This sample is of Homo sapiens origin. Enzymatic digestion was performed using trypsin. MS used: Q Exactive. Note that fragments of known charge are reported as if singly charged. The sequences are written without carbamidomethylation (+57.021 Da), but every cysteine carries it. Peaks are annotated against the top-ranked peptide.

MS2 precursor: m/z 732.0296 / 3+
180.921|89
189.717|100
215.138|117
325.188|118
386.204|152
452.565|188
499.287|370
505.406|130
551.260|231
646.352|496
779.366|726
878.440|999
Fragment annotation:
| m/z | ion |
|---|---|
| 551.260 | b4+ |
| 779.366 | b6+ |
| 878.440 | b7+ |
Potential peptides:
- ERQHEVVM(ox)EQLQQEAAPR, probability 0.60
Neutral mass: 2193.067 Da